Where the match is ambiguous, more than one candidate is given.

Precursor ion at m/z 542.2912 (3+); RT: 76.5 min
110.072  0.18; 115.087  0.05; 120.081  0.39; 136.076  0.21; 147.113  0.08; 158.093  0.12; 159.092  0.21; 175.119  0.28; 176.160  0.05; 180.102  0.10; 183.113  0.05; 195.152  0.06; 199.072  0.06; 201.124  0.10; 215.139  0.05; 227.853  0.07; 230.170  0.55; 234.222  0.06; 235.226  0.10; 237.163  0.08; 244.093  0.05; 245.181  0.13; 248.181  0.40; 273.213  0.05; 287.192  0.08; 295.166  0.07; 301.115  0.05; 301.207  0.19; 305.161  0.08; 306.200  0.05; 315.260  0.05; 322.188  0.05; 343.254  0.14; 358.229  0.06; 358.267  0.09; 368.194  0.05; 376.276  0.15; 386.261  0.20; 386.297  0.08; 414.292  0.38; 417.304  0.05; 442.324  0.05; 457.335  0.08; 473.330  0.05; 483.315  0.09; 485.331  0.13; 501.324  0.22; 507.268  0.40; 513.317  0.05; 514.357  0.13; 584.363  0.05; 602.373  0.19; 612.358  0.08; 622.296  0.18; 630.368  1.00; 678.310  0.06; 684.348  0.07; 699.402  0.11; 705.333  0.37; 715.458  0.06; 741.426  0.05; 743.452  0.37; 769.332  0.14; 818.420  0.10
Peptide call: [+229.1629]-AISELIM[+15.9949]DGQFR (confidence 99%)
Modifications: a TMT 6/10/11-plex tag on the N-terminus and oxidation on M7 | Monoisotopic mass: 1623.8493 Da | Mass error: +1.5 ppm | Share of listed intensity explained: 60% | Bond coverage: 10 of 11 | Source protein: FAD-dependent oxidoreductase domain-containing protein 1 homolog (l(2)37Bb, Q9VJ10) | Order not fixed by the main ion series: G9-Q10
Explained peaks:
y(1)	175.119
y(2)	322.188
y(4)	507.268
y(5)	622.296
y(6)	769.332
b(1)	301.207
b(2)	414.292
b(3)	501.324
b(4)	630.368
b(5)	743.452
y(1)-NH3	158.093
y(2)-NH3	305.161
y(6)-CH4SO	705.333
y(7)-CH4SO	818.420
b(3)-H2O	483.315
b(4)-H2O	612.358
a(1)	273.213
a(2)	386.297
a(3)	473.330
a(4)	602.373
a(5)	715.458
IS-H2O internal	183.113
IS internal	201.124
DGQ internal	301.115
immonium F	120.081
intact tag	230.170

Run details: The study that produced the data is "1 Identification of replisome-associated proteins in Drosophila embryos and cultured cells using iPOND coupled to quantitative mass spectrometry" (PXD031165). This sample is of Drosophila melanogaster origin. The sample: extract: iPOND streptavidin pull-down of EdU-labelled nascent chromatin; multiplexed conditions: EdU pulse and thymidine chase replicates. The protein sample was treated with trypsin for digestion. Fragmentation method: HCD.